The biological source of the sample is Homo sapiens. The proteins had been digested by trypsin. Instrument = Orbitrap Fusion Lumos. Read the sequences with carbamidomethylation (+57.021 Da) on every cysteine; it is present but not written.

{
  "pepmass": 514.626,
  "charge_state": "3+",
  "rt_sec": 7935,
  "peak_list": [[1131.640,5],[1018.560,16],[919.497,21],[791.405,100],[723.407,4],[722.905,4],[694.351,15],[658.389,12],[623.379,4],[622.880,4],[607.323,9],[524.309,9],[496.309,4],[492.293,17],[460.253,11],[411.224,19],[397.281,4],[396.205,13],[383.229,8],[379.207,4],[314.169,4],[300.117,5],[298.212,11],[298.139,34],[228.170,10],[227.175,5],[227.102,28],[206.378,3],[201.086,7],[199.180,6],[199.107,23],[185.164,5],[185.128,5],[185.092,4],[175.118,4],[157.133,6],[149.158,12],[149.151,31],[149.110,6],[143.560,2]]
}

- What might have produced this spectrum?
  PEAIIVKPSDIFGR [high]

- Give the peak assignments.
  * 157.133 = int(AI-28)
* 175.118 = y1
* 185.092 = int(PS)
* 185.128 = int(AI)
* 199.107 = a2
* 199.180 = int(II-28)
* 201.086 = int(EA)
* 227.102 = b2
* 227.175 = int(II)
* 228.170 = int(VK)
* 298.139 = b3
* 298.212 = int(AII)
* 300.117 = int(PSD)
* 314.169 = int(EAI)
* 379.207 = y3
* 383.229 = a4
* 396.205 = y7^2+
* 397.281 = int(AIIV)
* 411.224 = b4
* 460.253 = y8^2+
* 492.293 = y4
* 496.309 = a5
* 524.309 = b5
* 607.323 = y5
* 622.880 = y11^2+
* 623.379 = b6
* 658.389 = y12^2+
* 694.351 = y6
* 722.905 = y13^2+
* 723.407 = y13^2+ iso1
* 791.405 = y7
* 919.497 = y8
* 1018.560 = y9
* 1131.640 = y10

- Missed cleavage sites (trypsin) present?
  None present.

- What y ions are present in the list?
  y1, y3, y4, y5, y6, y7, y8, y9, y10, y11, y12 and y13.

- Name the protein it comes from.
  NADH dehydrogenase [ubiquinone] 1 alpha subcomplex subunit 9, mitochondrial (NDUFA9, Q16795), residues 196 to 209.

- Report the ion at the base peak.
  m/z 791.405 corresponds to y7, i.e. the last 7 residues (PSDIFGR), charge 1+.